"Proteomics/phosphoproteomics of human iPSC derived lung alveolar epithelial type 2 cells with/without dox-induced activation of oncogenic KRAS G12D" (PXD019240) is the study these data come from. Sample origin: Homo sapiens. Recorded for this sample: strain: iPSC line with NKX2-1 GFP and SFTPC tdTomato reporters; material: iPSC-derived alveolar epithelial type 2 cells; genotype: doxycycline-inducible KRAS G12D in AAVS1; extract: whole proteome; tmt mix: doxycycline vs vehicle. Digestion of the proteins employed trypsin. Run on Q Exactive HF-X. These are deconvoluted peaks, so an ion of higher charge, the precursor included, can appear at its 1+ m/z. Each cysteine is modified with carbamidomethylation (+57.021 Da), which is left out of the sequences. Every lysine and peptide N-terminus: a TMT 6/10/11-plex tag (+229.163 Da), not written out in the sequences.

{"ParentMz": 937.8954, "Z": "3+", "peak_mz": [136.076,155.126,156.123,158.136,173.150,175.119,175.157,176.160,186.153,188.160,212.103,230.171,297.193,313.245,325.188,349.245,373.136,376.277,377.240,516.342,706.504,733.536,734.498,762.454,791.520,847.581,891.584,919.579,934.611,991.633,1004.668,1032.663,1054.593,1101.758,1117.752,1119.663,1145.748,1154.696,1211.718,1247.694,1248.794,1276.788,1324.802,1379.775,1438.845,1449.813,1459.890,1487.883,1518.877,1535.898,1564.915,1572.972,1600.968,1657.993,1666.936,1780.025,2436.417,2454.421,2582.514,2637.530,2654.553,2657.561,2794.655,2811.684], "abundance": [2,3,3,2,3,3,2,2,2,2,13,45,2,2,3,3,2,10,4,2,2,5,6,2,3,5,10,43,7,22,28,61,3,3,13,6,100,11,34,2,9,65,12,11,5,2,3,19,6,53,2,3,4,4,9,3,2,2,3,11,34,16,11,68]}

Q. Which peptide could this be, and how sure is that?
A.
1) FKGQILMPNIGYGSNKK: 99%

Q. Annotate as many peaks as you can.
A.
m/z 376.277: y1+
m/z 733.536: y2+
m/z 847.581: y3+
m/z 934.611: y4+
m/z 991.633: y5+
m/z 1154.696: y6+
m/z 1211.718: y7+
m/z 1324.802: y8+
m/z 1438.845: y9+
m/z 1535.898: y10+
m/z 1666.936: y11+
m/z 1780.025: y12+
m/z 377.240: b1+
m/z 734.498: b2+
m/z 791.520: b3+
m/z 919.579: b4+
m/z 1032.663: b5+
m/z 1145.748: b6+
m/z 1276.788: b7+
m/z 1487.883: b9+
m/z 1600.968: b10+
m/z 1657.993: b11+
m/z 2436.417: b16+
m/z 1518.877: y10-NH3+
m/z 349.245: a1+
m/z 706.504: a2+
m/z 891.584: a4+
m/z 1004.668: a5+
m/z 1117.752: a6+
m/z 1248.794: a7+
m/z 1459.890: a9+
m/z 1572.972: a10+
m/z 2811.684: p+
m/z 212.103: PN internal
m/z 325.188: PNI internal
m/z 136.076: immonium Y
m/z 230.171: tag ion

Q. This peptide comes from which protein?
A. Large ribosomal subunit protein eL32 (RPL32, P62910), residues 49 to 65.

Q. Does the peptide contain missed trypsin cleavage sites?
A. 2 (after K2 and K16).

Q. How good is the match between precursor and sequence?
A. The mass error is -0.3 ppm, as the calculated m/z is 937.8957.